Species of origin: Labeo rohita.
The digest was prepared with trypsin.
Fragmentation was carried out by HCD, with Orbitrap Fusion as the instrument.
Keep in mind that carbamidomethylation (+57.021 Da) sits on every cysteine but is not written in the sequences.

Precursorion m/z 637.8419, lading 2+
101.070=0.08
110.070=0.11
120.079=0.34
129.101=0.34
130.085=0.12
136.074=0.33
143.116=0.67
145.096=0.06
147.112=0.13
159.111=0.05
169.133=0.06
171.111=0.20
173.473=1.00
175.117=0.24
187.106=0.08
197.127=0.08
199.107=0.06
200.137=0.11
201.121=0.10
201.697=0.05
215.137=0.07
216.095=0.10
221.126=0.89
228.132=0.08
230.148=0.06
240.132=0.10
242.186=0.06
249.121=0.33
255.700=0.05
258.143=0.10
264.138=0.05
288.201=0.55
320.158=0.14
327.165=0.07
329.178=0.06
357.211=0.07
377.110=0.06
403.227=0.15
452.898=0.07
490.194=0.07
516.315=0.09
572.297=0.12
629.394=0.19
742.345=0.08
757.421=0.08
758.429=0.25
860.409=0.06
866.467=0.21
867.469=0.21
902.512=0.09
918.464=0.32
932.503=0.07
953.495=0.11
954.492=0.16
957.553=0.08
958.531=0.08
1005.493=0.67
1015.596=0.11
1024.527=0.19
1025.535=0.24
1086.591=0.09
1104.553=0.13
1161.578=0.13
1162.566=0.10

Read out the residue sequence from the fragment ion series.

For precursor m/z 637.8419 and charge 2+: neutral mass 1273.669 Da.

Reading the y ions from the C-terminus, with water plus a proton (19.018) as the start:
y1 175.117: +156.099 = R
y2 288.201: +113.084 = L/I
y3 403.227: +115.026 = D
y4 516.315: +113.088 = L/I
y5 629.394: +113.079 = L/I
y6 758.429: +129.035 = E
y7 918.464: +160.035 = C(+57.02)
y8 1005.493: +87.029 = S
y9 1104.553: +99.060 = V
y10 1161.578: +57.025 = G
Last y ion to MH+: 113.10 = L/I

Start at 1.007 (a proton) and follow the b series from the N-terminus:
b2 171.111: +170.104 = a gap (could be A + V, or G + L/I, in either order)
b4 357.211: +186.100 = a gap (could be S + V, in either order)

The spectrum is assigned to LGVSCELIDLR, calculated mass 1273.670 Da. Telling L from I takes more than these masses.

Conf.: very high
Peaks accounted for: 143.12 a2 | 171.11 b2 | 175.12 y1 | 242.19 a3 | 288.20 y2 | 357.21 b4 | 377.11 internal SCE | 403.23 y3 | 490.19 internal SCEL | 516.32 y4 | 572.30 y10-H2O++ | 629.39 y5 | 758.43 y6 | 918.46 y7 | 1005.49 y8 | 1104.55 y9 | 1161.58 y10